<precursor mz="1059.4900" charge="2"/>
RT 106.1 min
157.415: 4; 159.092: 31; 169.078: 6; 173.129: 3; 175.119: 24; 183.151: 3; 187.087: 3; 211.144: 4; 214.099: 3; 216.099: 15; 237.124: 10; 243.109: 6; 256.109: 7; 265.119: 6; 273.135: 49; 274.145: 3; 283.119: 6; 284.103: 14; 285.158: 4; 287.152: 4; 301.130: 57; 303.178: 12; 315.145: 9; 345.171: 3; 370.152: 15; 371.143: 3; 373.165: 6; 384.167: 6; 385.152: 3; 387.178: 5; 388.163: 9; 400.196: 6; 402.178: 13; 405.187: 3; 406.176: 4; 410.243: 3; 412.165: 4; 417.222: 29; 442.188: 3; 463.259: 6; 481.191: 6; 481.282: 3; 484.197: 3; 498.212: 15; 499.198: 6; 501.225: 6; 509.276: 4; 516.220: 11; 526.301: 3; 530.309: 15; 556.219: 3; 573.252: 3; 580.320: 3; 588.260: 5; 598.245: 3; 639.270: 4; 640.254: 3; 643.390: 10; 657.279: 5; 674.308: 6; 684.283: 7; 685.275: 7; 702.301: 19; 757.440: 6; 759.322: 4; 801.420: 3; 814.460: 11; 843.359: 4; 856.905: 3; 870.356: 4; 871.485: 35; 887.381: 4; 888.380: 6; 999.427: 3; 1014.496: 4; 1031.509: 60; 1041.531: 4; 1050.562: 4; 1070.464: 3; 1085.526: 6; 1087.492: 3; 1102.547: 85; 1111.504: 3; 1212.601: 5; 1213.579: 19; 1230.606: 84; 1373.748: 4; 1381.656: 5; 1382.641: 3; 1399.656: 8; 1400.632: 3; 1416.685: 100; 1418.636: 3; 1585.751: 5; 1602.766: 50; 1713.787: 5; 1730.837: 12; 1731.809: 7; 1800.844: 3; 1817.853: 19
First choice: NWSQWWQAC(cam)GGNLLNQR, 99%
Mods: carbamidomethylation on C9 | Calculated mass: 2116.9650 Da | Precursor mass error: +0.2 ppm | Matched intensity: 83% | Backbone bonds with an ion: 15 of 16 | Order not shown by the fragments: N1-W2
Interpreted peaks: 159.092 (immonium W), 175.119 (y1), 216.099 (int(SQ)), 243.109 (int(NQ)), 273.135 (a2), 283.119 (b2-18), 284.103 (b2-17), 285.158 (int(GNL)), 287.152 (int(QW-28)), 301.130 (b2), 303.178 (y2), 315.145 (int(QW)), 345.171 (int(WW-28)), 370.152 (b3-18), 373.165 (int(WW)), 384.167 (int(WSQ-18)), 388.163 (b3), 400.196 (y3-17), 402.178 (int(WSQ)), 417.222 (y3), 498.212 (b4-18), 499.198 (b4-17), 501.225 (int(QWW)), 516.220 (b4), 530.309 (y4), 588.260 (int(WSQW)), 643.390 (y5), 674.308 (a5), 684.283 (b5-18), 685.275 (b5-17), 702.301 (b5), 757.440 (y6), 814.460 (y7), 871.485 (y8), 888.380 (b6), 1031.509 (y9), 1070.464 (b8-17), 1085.526 (y10-17), 1087.492 (b8), 1102.547 (y10), 1213.579 (y11-17), 1230.606 (y11), 1399.656 (y12-17), 1416.685 (y12), 1585.751 (y13-17), 1602.766 (y13), 1713.787 (y14-17), 1730.837 (y14), 1800.844 (y15-17), 1817.853 (y15)

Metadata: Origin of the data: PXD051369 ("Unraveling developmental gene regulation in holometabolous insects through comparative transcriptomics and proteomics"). Sample from Bombyx mori. The sample: material: whole animal; time: pupa, day 3 post-pupation; stage: pupa. The peptides come from proteins digested with trypsin. The instrument in this experiment was Orbitrap Exploris 480; ions were fragmented by HCD.